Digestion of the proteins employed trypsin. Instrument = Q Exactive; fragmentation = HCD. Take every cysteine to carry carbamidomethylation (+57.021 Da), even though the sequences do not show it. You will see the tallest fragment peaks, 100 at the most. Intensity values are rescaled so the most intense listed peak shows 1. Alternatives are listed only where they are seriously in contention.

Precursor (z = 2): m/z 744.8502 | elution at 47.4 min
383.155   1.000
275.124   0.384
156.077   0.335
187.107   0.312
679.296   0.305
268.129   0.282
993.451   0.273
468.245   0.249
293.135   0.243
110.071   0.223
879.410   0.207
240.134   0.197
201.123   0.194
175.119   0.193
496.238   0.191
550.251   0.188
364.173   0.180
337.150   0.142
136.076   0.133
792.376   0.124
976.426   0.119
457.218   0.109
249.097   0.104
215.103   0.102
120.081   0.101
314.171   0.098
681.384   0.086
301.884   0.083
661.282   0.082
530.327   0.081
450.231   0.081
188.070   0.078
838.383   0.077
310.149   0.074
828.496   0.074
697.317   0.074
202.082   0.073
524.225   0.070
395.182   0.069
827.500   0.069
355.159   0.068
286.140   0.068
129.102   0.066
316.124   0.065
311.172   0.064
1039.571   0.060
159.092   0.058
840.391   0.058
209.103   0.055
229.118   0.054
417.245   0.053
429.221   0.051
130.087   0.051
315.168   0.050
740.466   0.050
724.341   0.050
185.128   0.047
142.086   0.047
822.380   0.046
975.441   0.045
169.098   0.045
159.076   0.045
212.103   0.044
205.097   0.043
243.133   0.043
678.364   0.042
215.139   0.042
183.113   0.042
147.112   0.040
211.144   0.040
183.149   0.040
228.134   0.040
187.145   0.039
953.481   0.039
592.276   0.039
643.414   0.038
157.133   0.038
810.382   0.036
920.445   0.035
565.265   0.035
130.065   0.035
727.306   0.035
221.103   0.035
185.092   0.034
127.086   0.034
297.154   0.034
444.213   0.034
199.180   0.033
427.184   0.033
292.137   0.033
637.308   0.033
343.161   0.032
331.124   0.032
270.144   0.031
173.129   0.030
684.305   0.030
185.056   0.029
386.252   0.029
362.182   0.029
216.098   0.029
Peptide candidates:
* [-17.0265]-QGVDINSIEWAHH [moderate]
* [-17.0265]-QGVDLNSIEWAHH [very weak]
The sequence fits with Ile and with Leu.
Neutral mass: 1487.686 Da
Matched peaks under the best match: 110.071 is immonium H | 156.077 is y1 | 159.092 is immonium W | 173.129 is int(SI-28) | 183.113 is int(SI-18) | 187.107 is int(VD-28) | 201.123 is int(SI) | 202.082 is int(NS) | 209.103 is int(AH) | 215.103 is int(VD) | 215.139 is int(IE-28) | 228.134 is int(IN) | 229.118 is int(DI) | 240.134 is a3 | 243.133 is int(IE) | 268.129 is b3 | 275.124 is y2-18 | 293.135 is y2 | 297.154 is int(INS-18) | 315.168 is int(INS) | 343.161 is int(DIN) | 355.159 is a4 | 364.173 is y3 | 383.155 is b4 | 395.182 is int(WAH) | 468.245 is a5 | 496.238 is b5 | 524.225 is int(EWAH) | 550.251 is y4 | 592.276 is b6-18 | 661.282 is y5-18 | 679.296 is y5 | 697.317 is b7 | 792.376 is y6 | 879.410 is y7 | 975.441 is y8-18 | 976.426 is y8-17 | 993.451 is y8